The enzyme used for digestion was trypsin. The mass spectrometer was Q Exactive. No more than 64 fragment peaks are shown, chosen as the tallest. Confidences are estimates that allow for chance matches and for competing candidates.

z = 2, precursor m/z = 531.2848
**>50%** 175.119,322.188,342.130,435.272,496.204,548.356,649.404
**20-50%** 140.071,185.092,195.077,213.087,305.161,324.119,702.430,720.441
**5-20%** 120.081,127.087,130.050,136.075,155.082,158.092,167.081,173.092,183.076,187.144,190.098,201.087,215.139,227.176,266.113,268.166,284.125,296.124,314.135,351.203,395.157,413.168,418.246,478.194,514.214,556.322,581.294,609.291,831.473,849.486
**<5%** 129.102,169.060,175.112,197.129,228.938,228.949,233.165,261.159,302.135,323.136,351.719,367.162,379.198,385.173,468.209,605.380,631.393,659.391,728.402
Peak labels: 175.119 y1 +R, 322.188 y2 +F, 435.272 y3 +L, 548.356 y4 +L, 649.404 y5 +T, 720.441 y6 +A, 849.486 y7 +E, 213.087 b2 +(pyro)-QT, 342.130 b3 +E, 413.168 b4 +A, 514.214 b5 +T, 158.092 y1-NH3, 305.161 y2-NH3, 418.246 y3-NH3, 631.393 y5-H2O, 702.430 y6-H2O, 351.719 y6-H2O²⁺, 831.473 y7-H2O, 195.077 b2-H2O, 324.119 b3-H2O, 395.157 b4-H2O, 496.204 b5-H2O, 609.291 b6-H2O, 185.092 a2, 314.135 a3, 385.173 a4, 155.082 int(AT-H2O), 173.092 int(AT), 183.076 int(EA-H2O), 187.144 int(TL-CO), 197.129 int(TL-H2O), 201.087 int(EA), 215.139 int(TL), 227.176 int(LL), 233.165 int(LF-CO), 261.159 int(LF), 284.125 int(TEA-H2O), 302.135 int(TEA), 120.081 imm(F)
Suggested sequence: (pyro)-QTEATLLFR - very high, 99%
Mods: cyclisation to pyroglutamate on the N-terminus | Intensity explained: 85% | Bonds covered: 7 of 8 | Neutral mass: 1060.555 Da | Order not fixed by the main ion series: Q1-T2